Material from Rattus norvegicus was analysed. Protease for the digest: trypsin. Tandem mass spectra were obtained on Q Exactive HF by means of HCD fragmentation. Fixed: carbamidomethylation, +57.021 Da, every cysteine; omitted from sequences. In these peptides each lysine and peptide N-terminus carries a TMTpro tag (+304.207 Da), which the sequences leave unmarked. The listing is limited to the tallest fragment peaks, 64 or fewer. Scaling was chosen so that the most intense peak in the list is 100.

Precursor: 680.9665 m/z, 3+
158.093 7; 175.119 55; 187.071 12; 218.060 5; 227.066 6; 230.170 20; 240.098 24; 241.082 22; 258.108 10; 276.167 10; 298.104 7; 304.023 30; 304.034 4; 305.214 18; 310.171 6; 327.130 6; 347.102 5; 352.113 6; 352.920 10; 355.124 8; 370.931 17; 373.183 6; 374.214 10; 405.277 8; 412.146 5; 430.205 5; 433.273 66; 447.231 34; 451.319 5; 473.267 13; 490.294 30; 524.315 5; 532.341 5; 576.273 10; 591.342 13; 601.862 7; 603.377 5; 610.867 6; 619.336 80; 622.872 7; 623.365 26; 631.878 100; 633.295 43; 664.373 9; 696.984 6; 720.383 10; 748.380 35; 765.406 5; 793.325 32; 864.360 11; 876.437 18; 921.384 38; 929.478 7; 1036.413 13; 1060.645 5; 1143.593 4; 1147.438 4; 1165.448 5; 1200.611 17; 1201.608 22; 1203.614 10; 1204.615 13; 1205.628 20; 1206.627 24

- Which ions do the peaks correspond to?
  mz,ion
175.12,y1
276.17,y2
447.23,y4
576.27,y5
633.30,y6
793.33,y7
864.36,y8
921.38,y9
1036.41,y10
1165.45,y11
433.27,b1
490.29,b2
619.34,b3
748.38,b4
876.44,b5
158.09,y1-NH3
373.18,y3-NH3
430.21,y4-NH3
1147.44,y11-H2O
473.27,b2-NH3
405.28,a1
591.34,a3
720.38,a4
187.07,internal GE
218.06,internal CG
240.10,internal EQ-H2O
258.11,internal EQ
347.10,internal CGE
305.21,intact tag

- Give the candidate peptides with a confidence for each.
  - QGEEQEN(+0.98)GACGEGNTR	0.99

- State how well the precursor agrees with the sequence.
  theoretical_mz=680.9664; error=+0.1 ppm.

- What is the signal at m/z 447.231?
  The peak at m/z 447.231 belongs to y4, i.e. the last 4 residues (GNTR), charge 1+.